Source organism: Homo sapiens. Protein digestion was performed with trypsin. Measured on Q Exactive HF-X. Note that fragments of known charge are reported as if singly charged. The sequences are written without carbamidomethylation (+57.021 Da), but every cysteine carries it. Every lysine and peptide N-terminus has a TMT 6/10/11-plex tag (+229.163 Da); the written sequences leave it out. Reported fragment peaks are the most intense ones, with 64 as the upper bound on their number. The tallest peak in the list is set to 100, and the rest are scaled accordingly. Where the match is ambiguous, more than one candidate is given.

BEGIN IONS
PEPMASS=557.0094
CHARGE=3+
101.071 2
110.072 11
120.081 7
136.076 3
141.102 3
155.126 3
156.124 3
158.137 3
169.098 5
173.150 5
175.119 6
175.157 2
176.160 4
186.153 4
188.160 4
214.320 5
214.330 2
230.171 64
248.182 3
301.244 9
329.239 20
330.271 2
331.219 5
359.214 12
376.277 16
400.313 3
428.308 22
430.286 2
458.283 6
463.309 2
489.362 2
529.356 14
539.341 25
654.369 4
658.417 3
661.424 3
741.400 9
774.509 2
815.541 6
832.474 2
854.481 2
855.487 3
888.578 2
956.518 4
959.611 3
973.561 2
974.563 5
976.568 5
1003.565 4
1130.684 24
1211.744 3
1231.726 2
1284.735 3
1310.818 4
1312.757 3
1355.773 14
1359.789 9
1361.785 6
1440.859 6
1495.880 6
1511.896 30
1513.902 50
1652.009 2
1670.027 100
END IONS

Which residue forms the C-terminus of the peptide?
Lysine, symbol K.

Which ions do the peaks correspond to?
376.277 = y1, 539.341 = y2, 654.369 = y3, 741.400 = y4, 854.481 = y5, 1211.744 = y6, 1310.818 = y7, 359.214 = b1, 458.283 = b2, 815.541 = b3, 1130.684 = b6, 331.219 = a1, 430.286 = a2, 136.076 = imm Y, 230.171 = intact tag

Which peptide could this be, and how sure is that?
EVKLSDYK - 99%

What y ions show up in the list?
y1, y2, y3, y4, y5, y6 and y7.

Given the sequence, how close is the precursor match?
Compared with the calculated m/z (557.0095), the error amounts to -0.2 ppm.

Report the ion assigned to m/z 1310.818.
m/z 1310.818: y7, the last 7 residues (VKLSDYK), charge 1+.

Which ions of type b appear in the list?
b1, b2, b3 and b6.